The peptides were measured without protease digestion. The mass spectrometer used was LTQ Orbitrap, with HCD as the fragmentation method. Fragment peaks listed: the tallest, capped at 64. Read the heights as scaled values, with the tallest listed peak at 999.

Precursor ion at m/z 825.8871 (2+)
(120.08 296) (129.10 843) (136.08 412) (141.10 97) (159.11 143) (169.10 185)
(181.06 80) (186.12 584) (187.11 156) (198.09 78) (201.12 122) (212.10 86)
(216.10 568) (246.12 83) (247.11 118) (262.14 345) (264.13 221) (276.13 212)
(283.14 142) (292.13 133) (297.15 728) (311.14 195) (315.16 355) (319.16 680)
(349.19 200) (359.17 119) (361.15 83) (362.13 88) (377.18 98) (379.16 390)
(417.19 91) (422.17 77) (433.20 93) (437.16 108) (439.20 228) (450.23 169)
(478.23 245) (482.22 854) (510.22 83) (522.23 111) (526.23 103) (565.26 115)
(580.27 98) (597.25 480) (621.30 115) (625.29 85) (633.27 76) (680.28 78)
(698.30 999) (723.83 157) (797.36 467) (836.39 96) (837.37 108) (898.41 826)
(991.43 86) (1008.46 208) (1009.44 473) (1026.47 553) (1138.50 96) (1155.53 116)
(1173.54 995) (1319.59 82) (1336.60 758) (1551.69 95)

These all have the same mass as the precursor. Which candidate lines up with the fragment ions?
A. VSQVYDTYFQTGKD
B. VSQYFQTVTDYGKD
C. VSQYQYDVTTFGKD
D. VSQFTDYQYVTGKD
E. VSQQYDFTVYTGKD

Choice B (VSQYFQTVTDYGKD). The matched b and y ions number 6 for A, 15 for B, 8 for C, 6 for D and 6 for E.

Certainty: near certain, 99%
Annotated peaks:
y2	262.14
y3	319.16
y4	482.22
y5	597.25
y6	698.30
y7	797.36
y8	898.41
y9	1026.47
y10	1173.54
y11	1336.60
y13	1551.69
b2	187.11
b3	315.16
b4	478.23
b5	625.29
y6-18	680.28
y9-18	1008.46
y9-17	1009.44
y10-18	1155.53
y12-18^2	723.83
b2-18	169.10
b3-18	297.15
b7-18	836.39
b7-17	837.37
a2	159.11
a4	450.23
int GK	186.12
int SQ-18	198.09
int TV	201.12
int SQ	216.10
int QY-28	264.13
int FQ	276.13
int YF-28	283.14
int QY	292.13
int YF	311.14
int YGK	349.19
int FQT-18	359.17
int SQY-18	361.15
int FQT	377.18
int SQY	379.16
int TVTD	417.19
int TDYG	437.16
int QYF	439.20
int SQYF	526.23
immonium F	120.08
immonium Y	136.08